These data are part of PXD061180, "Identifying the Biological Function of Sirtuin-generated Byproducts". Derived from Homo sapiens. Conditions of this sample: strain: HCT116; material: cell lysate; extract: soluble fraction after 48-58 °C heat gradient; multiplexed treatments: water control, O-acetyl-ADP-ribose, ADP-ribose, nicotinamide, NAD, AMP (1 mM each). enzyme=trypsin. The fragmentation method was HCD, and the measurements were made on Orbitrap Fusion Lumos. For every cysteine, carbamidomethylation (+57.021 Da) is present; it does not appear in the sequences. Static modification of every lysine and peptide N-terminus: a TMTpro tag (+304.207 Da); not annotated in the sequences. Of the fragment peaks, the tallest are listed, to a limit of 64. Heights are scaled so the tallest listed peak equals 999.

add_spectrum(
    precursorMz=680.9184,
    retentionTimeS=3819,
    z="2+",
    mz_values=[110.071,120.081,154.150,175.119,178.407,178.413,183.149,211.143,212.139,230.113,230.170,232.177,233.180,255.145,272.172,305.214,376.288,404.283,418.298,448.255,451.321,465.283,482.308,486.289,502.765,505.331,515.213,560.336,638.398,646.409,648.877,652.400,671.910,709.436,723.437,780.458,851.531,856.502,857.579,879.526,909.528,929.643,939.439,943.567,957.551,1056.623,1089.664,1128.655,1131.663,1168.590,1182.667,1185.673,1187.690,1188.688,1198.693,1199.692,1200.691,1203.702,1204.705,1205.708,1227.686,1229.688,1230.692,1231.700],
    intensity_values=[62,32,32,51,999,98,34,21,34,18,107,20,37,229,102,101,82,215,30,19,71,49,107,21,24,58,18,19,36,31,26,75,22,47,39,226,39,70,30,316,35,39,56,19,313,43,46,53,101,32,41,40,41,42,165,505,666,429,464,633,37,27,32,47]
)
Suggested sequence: VTFAGVPIPR
Chance of being right: 99%
Modifications: only the fixed ones | Chemical formula: C58[13C]7H106N14[15N]2O15 | Theoretical neutral mass: 1359.8199 Da | Error: +1.7 ppm | Backbone bonds with an ion: 8 of 9 | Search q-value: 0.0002 | From protein: Filamin-A (FLNA, P21333) | Protein positions: 458-467 | Species: Homo sapiens | Precursor neutral mass: 1359.822 Da | Order not shown by the fragments: P7-I8
Fragment ions:
175.12,y1
272.17,y2
482.31,y4
638.40,y6
709.44,y7
856.50,y8
957.55,y9
404.28,b1
505.33,b2
652.40,b3
723.44,b4
780.46,b5
879.53,b6
1089.66,b8
255.15,y2-NH3
465.28,y4-NH3
376.29,a1
851.53,a6
671.91,prec-H2O++
120.08,Imm-F
305.21,intact tag